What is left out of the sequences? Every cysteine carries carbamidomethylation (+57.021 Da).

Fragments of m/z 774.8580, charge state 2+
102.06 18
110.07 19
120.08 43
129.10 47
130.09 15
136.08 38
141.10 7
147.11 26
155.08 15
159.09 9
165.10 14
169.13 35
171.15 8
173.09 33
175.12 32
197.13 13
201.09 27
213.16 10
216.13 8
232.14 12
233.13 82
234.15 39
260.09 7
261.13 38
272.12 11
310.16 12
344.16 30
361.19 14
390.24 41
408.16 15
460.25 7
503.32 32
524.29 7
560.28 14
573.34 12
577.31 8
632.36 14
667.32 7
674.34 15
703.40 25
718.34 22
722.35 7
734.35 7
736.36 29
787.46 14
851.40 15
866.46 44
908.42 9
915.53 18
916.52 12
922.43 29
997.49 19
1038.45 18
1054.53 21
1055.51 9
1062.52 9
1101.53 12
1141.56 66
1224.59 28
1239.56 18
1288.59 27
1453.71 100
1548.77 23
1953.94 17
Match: M(ox)LM(ox)SGMYAELGVSK
Confidence: almost certain
Other candidates: -
Molecular formula: C65H109N15O22S3 | Theoretical neutral mass: 1547.7034 Da | Error: -1.2 ppm | Matched intensity: 48% | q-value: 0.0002 | Taxon: Trypanosoma brucei | Residues the ladder does not order: M1-L2, G11-V12
Assignments:
102.06	immonium E
129.10	y1-H2O
130.09	y1-NH3
136.08	immonium Y
147.11	y1
197.13	b2-CH4SO
216.13	y2-H2O
233.13	a2
234.15	y2
261.13	b2
344.16	b3-CH4SO
390.24	y4
408.16	b3
503.32	y5
632.36	y6
703.40	y7
866.46	y8
997.49	y9
1054.53	y10
1141.56	y11
1224.59	y12-CH4SO
1288.59	y12

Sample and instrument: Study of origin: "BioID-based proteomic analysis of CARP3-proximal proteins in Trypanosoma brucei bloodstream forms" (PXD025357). Taxon: Trypanosoma brucei. The sample: material: cells; time: bloodstream form. Protease: trypsin. The instrument in this experiment was Q Exactive. Processing: isotope clusters collapsed and converted to charge 1; other peaks left as measured.